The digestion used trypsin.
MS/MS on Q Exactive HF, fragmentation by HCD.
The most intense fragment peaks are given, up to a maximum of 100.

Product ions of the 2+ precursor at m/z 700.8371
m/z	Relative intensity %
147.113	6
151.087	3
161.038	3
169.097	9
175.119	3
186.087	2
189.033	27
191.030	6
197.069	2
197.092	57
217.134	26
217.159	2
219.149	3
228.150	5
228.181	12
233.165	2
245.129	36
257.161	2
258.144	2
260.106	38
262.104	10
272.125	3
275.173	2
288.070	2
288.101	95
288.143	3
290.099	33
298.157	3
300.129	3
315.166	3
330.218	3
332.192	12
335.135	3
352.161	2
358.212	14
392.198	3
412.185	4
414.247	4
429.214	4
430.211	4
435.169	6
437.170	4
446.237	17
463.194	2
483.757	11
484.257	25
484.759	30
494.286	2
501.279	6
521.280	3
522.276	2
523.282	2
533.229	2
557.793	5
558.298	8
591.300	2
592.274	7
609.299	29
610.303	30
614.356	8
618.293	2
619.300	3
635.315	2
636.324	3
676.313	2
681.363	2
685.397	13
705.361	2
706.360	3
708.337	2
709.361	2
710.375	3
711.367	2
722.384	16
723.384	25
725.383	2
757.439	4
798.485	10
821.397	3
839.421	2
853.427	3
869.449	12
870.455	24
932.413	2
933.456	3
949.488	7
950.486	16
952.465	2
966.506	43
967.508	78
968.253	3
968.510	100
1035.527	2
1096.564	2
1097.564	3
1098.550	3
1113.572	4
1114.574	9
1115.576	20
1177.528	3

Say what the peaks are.
147.113,y1
275.173,y2
332.192,y3
446.237,y4
609.299,y5
722.384,y6
869.449,y7
966.506,y8
483.757,y8 2+
1113.572,y9
189.033,b1
288.101,b2
435.169,b3
257.161,y2-H2O
258.144,y2-NH3
315.166,y3-NH3
429.214,y4-NH3
592.274,y5-NH3
705.361,y6-NH3
161.038,a1
260.106,a2
300.129,int NGQ
335.135,int YNG
358.212,int PFI
392.198,int FPF
463.194,int YNGQ
521.280,int PFIY
635.315,int PFIYN

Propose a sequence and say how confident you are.
#1 (fo)-C(cam)VFPFIYNGQK	90%

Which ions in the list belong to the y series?
y1, y2, y3, y4, y5, y6, y7, y8 and y9.

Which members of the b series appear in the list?
b1, b2 and b3.

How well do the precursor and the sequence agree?
We calculate m/z 700.8370, so the error is +0.1 ppm.